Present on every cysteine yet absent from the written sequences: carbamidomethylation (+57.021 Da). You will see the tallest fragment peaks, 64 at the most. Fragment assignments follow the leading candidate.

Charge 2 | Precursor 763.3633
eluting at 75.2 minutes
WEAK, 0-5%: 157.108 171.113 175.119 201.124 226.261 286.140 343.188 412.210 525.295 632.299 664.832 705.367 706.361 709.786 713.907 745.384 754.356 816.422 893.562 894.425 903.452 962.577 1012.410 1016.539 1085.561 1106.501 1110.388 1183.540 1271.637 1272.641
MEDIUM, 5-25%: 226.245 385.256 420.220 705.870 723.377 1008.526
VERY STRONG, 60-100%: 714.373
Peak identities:
- 157.108: y1-H2O
- 175.119: y1
- 201.124: IS internal
- 343.188: b2
- 412.210: b3-H3PO4
- 420.220: y4
- 525.295: b4-H3PO4
- 632.299: y6
- 714.373: precursor-H3PO4 2+
- 745.384: y7
- 754.356: precursor-H2O 2+
- 816.422: y8
- 894.425: b7
- 903.452: y9
- 1008.526: b9-H3PO4
- 1016.539: y10
- 1085.561: y11-H3PO4
- 1106.501: b9
- 1183.540: y11
- 1271.637: y12-H3PO4
- 1272.641: y12-H3PO4 iso1
Proposed sequence: RWS(+79.97)ISALPDASSR - very strong, 99%
Mods: phosphorylation on S3; Elemental formula: C62H101N20O23P; Calculated monoisotopic mass: 1524.7086 Da; Bonds covered: 8 of 12; Measured neutral mass: 1524.712 Da; Order taken from the database: R1-W2, P8-D9, A10-S12

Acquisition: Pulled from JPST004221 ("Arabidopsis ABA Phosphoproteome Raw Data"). Biological source: Arabidopsis thaliana. Sample conditions: strain: Col-0; genotype: wild type; material: root; treatment: abscisic acid (ABA); dose: 50 µM; time: 0 min; extract: phosphopeptide enrichment (HAMMOC). Cleaved with trypsin. The measurements used Q Exactive as the mass spectrometer and HCD for fragmentation.